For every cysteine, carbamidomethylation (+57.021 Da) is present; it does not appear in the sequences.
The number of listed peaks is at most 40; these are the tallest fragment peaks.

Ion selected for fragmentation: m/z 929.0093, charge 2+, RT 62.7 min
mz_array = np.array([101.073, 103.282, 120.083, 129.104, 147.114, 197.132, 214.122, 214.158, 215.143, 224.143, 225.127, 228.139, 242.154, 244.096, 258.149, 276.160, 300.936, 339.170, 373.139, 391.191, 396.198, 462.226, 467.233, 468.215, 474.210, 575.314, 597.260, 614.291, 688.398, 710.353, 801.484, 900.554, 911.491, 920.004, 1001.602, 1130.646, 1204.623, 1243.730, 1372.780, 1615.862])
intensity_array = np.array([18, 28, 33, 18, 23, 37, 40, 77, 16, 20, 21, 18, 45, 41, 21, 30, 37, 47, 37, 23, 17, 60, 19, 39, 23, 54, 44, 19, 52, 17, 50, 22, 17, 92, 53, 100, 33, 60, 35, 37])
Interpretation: QLNEEIETVILLADEK (confidence 0.99)
Chemical formula: C81H137N19O30
Theoretical neutral mass: 1855.9779 Da
Mass error: +14.1 ppm
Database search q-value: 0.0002
Source protein: Phosphopantetheine adenylyltransferase (coaD, A0AAW9K3B9)
Position in protein: 109-124
Species: Carnobacterium maltaromaticum
Measured neutral mass: 1856.004 Da
Order not shown by the fragments: Q1-L2, N3-E4
Peak annotations:
| m/z | ion |
|---|---|
| 147.114 | y1 |
| 276.160 | y2 |
| 391.191 | y3 |
| 462.226 | y4 |
| 575.314 | y5 |
| 688.398 | y6 |
| 801.484 | y7 |
| 900.554 | y8 |
| 1001.602 | y9 |
| 1130.646 | y10 |
| 1243.730 | y11 |
| 1372.780 | y12 |
| 1615.862 | y14 |
| 242.154 | b2 |
| 614.291 | b5 |
| 129.104 | y1-H2O |
| 258.149 | y2-H2O |
| 224.143 | b2-H2O |
| 225.127 | b2-NH3 |
| 339.170 | b3-NH3 |
| 467.233 | b4-H2O |
| 468.215 | b4-NH3 |
| 597.260 | b5-NH3 |
| 710.353 | b6-NH3 |
| 101.073 | a1 |
| 214.158 | a2 |
| 920.004 | prec-H2O²⁺ |
| 228.139 | internal LN |
| 244.096 | internal NE |
| 373.139 | internal NEE |

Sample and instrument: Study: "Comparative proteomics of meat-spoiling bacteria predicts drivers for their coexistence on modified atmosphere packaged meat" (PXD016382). The digestion used trypsin. Instrument = Q Exactive HF-X; fragmentation = HCD.